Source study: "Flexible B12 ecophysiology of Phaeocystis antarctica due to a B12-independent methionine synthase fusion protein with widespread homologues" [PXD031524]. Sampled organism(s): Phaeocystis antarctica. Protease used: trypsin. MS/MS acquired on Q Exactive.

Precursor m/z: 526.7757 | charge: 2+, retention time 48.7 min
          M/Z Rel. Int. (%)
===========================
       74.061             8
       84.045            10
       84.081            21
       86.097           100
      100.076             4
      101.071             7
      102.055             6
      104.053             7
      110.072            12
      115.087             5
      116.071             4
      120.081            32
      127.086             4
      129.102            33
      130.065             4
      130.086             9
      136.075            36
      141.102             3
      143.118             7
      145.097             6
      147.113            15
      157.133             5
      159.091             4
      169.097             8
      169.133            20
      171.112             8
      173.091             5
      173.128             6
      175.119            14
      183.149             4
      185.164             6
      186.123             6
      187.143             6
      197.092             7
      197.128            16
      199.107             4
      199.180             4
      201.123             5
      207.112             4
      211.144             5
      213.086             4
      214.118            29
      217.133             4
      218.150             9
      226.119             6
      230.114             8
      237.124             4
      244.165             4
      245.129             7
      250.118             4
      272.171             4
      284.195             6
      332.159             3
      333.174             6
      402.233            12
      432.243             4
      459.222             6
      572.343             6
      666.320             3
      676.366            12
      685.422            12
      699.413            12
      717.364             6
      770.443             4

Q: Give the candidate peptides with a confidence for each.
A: VNYPFVDAK, probability 0.99

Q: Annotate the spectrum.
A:
mz,ion
147.113,y1
218.150,y2
333.174,y3
432.243,y4
676.366,y6
214.118,b2
129.102,y1-H2O
130.086,y1-NH3
201.123,y2-NH3
197.092,b2-NH3
186.123,a2
459.222,int. PFVD
84.081,imm(K-NH3)
120.081,imm(F)
136.075,imm(Y)

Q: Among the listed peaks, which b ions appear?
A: b2.